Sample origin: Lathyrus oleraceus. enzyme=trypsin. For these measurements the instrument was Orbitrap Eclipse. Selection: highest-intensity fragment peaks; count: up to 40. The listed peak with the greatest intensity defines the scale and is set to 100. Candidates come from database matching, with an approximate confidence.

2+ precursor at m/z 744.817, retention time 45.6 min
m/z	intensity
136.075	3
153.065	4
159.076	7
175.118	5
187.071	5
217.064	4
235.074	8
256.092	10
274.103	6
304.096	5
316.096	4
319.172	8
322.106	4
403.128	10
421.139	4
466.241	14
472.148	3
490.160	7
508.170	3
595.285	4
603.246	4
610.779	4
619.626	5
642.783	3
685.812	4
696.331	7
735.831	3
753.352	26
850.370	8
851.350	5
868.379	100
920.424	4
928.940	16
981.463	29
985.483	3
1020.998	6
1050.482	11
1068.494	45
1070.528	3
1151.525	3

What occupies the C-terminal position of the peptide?
Arginine (R).

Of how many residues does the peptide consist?
The peptide is 14 residues long.

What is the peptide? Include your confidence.
DASM(+15.99)SLN(+0.98)GTEFGSR [high, 99%]

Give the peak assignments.
m/z 159.076: a(2)
m/z 175.118: y(1)
m/z 187.071: b(2)
m/z 217.064: internal SM(+15.99)-H2O
m/z 235.074: internal SM(+15.99)
m/z 256.092: b(3)-H2O
m/z 274.103: b(3)
m/z 304.096: internal SM(+15.99)S-H2O
m/z 319.172: y(3)
m/z 322.106: internal SM(+15.99)S
m/z 403.128: b(4)-H2O
m/z 421.139: b(4)
m/z 466.241: y(4)
m/z 490.160: b(5)-H2O
m/z 508.170: b(5)
m/z 595.285: y(5)
m/z 603.246: b(6)-H2O
m/z 642.783: y(12)-H2O++
m/z 696.331: y(6)
m/z 753.352: y(7)
m/z 850.370: y(8)-H2O
m/z 851.350: y(8)-NH3
m/z 868.379: y(8)
m/z 981.463: y(9)
m/z 1050.482: y(10)-H2O
m/z 1068.494: y(10)
m/z 1151.525: y(11)-CH4SO

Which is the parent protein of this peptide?
RRM domain-containing protein (KIW84_030064, A0A9D5AYW5, Pisum sativum), residues 245 to 258.

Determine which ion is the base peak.
Peak m/z 868.379 -> y(8): the last 8 residues (NGTEFGSR), charge 1+.

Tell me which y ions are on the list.
y1, y3, y4, y5, y6, y7, y8, y9 and y10.

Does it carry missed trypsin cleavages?
Zero.